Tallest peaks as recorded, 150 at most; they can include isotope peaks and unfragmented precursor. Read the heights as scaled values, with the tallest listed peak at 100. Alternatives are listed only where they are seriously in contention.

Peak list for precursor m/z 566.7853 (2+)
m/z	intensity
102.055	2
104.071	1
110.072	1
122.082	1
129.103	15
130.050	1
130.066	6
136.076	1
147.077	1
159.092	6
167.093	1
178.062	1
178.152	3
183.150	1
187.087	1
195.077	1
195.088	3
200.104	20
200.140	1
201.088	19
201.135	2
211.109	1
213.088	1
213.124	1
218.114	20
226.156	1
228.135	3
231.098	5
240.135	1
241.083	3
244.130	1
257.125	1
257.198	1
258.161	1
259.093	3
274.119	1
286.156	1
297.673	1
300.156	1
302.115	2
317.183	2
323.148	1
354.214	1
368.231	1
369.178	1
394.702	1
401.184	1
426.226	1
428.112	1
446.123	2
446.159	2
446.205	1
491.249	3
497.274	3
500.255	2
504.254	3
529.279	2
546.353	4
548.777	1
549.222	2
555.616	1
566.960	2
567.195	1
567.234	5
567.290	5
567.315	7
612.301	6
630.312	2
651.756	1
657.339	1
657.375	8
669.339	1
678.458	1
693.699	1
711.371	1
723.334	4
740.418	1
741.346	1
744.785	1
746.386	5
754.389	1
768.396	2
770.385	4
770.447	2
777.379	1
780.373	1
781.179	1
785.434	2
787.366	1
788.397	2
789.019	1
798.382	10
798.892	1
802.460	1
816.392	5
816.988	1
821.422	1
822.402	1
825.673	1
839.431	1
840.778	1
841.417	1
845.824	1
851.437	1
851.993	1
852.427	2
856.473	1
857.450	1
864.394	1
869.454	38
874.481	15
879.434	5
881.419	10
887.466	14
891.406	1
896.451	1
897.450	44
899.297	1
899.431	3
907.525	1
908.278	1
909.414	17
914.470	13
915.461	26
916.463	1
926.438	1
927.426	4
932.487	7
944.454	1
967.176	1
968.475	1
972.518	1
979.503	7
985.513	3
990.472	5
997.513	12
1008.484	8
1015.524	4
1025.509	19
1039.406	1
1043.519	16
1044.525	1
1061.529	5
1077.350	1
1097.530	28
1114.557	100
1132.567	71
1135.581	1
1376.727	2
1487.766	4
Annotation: 102.055 a1 | 159.092 Imm-W | 200.104 y2-H2O | 201.088 y2-NH3 | 218.114 y2 | 231.098 a2 | 241.083 b2-H2O | 259.093 b2 | 300.156 y3-NH3 | 317.183 y3 | 369.178 b3-H2O | 401.184 int. DWV | 497.274 b4-H2O | 529.279 int. KDWV | 612.301 b5-H2O | 630.312 b5 | 746.386 y6 | 788.397 a6 | 798.382 b6-H2O | 816.392 b6 | 856.473 y7-H2O | 857.450 y7-NH3 | 874.481 y7 | 887.466 a7 | 897.450 b7-H2O | 915.461 b7 | 916.463 b7 isotope | 985.513 y8-H2O | 1015.524 a8 | 1025.509 b8-H2O | 1043.519 b8 | 1044.525 b8 isotope | 1132.567 precursor
First choice: EEKKDWVQA [secure, 99%]
Modifications: none
Molecular formula: C50H77N13O17
Explained intensity: 44%
Backbone bonds with an ion: 6 of 8
Protein: FYVE, RhoGEF and PH domain-containing protein 1 (FGD1, P98174)
Residues: 675-683
Residues whose order the peaks leave open: K4-D5

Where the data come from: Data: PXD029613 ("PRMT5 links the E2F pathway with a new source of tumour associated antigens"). The sample material stems from Homo sapiens. Sample details: strain: HCT116; material: colon cancer cells. Note that the peptides were measured with no protease digestion. Recorded on Orbitrap Fusion Lumos.